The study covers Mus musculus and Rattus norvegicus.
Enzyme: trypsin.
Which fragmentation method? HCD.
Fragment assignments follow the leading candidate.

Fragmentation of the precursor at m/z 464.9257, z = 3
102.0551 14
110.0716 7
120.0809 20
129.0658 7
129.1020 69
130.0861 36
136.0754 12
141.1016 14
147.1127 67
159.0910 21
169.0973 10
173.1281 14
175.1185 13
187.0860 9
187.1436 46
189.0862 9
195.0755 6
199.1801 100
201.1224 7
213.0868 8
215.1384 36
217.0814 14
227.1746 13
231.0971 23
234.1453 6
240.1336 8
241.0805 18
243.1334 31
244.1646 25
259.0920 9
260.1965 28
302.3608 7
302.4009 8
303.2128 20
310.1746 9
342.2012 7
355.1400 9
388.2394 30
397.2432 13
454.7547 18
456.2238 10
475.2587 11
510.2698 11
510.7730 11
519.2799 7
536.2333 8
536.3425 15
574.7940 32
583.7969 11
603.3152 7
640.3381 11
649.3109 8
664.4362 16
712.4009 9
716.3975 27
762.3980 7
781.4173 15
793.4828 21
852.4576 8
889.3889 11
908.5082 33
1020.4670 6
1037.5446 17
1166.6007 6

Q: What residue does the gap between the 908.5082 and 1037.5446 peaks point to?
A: The spacing comes out at 129.0364. That corresponds to glutamate (E), residue mass 129.0426.

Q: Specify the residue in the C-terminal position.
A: It is lysine (K).

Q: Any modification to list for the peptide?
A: Yes, deamidation on N5.

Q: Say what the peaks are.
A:
mz,ion
147.11,y1 +K
260.20,y2 +L
187.14,y3^2+ +I
536.34,y4 +Y
664.44,y5 +K
793.48,y6 +E
397.24,y6^2+
908.51,y7 +N[+0.9840]
454.75,y7^2+
1037.54,y8 +E
519.28,y8^2+
1166.60,y9 +E
583.80,y9^2+
640.34,y10^2+ +I
227.17,b2 +LI
1020.47,b8
129.10,y1-H2O
130.09,y1-NH3
388.24,y6-H2O^2+
510.27,y8-H2O^2+
510.77,y8-NH3^2+
574.79,y9-H2O^2+
199.18,a2
215.14,IE-CO internal
231.10,EE-CO internal
241.08,EE-H2O internal
243.13,IE internal
259.09,EE internal
536.23,N[+0.9840]EKY internal
102.06,E immonium
136.08,Y immonium

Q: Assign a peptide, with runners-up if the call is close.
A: LIEEN[+0.9840]EKYILK (99%)

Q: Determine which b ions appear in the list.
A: b2 and b8.